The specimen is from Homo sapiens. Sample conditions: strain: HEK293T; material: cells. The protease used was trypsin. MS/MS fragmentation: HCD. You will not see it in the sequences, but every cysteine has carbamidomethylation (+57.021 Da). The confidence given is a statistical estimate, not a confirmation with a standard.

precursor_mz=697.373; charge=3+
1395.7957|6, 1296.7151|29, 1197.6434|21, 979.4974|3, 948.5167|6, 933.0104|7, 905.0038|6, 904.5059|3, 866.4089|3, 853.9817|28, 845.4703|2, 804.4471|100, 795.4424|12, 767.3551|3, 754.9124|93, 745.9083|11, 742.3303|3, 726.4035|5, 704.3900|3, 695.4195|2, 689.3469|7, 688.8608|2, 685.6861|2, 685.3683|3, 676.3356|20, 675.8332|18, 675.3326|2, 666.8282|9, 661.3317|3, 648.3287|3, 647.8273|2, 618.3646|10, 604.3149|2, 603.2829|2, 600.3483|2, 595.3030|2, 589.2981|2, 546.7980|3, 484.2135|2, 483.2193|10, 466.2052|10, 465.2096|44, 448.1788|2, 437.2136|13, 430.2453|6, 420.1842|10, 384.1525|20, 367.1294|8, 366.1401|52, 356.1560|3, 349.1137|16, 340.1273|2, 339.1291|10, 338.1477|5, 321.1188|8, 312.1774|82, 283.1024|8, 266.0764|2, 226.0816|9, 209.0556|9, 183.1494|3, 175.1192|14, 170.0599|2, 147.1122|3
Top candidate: [Gln->pyro-Glu]-QNGTVVGTDIAELLLRDHR
Match confidence: secure
Mods: cyclisation to pyroglutamate on the N-terminus; Formula: C89H148N28O30; Monoisotopic mass: 2089.0916 Da; Explained intensity: 67%; Bond coverage: 9 of 18; Protein: Protein transport protein Sec16A (SEC16A, O15027); Protein positions: 1547-1565; Taxon: Homo sapiens; Precursor neutral mass: 2089.097 Da; Order taken from the database: Q1-N2, T8-D9, I10-D17
What each peak is: 175.1192 [y1], 312.1774 [y2], 618.3646 [y10^2], 726.4035 [y12^2], 754.9124 [y13^2], 804.4471 [y14^2], 853.9817 [y15^2], 904.5059 [y16^2], 933.0104 [y17^2], 226.0816 [b2], 283.1024 [b3], 384.1525 [b4], 483.2193 [b5], 745.9083 [y13-H2O^2], 795.4424 [y14-H2O^2], 845.4703 [y15-NH3^2], 209.0556 [b2-NH3], 266.0764 [b3-NH3], 366.1401 [b4-H2O], 465.2096 [b5-H2O], 356.1560 [a4], 905.0038 [y16^2 13C]